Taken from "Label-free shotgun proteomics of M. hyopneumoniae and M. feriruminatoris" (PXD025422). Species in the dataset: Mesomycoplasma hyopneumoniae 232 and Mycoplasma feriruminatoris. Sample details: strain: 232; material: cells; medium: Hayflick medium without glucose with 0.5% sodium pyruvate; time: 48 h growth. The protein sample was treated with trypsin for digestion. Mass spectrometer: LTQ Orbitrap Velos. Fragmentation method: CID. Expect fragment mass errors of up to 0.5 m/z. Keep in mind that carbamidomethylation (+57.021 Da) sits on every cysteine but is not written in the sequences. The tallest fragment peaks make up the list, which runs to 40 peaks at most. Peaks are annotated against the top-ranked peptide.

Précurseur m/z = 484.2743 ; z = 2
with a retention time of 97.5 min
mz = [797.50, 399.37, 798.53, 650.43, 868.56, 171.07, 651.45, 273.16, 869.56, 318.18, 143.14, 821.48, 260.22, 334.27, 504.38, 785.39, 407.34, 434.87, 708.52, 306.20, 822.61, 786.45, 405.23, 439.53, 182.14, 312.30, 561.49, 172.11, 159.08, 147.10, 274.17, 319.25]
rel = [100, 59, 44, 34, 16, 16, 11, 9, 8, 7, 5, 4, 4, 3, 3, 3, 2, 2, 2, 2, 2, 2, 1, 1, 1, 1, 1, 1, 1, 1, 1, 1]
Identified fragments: y2 at 260.22; y3 at 407.34; y5 at 650.43; y6 at 797.50; y6 2+ at 399.37; y7 at 868.56; y7 2+ at 434.87; b2 at 171.07; b3 at 318.18; b4 at 504.38; b6 at 708.52; b7 at 821.48; a2 at 143.14; y5 isotope at 651.45; y6 isotope at 798.53; b7 isotope at 822.61; y7 isotope at 869.56
ID: VAFWGFLK [confident, 99%]
Monoisotopic mass: 966.5327 Da | Bonds covered: 7 of 7 | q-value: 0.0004 | From protein: PDxFFG protein (mhp165, Q601N7) | Protein's organism: Mesomycoplasma hyopneumoniae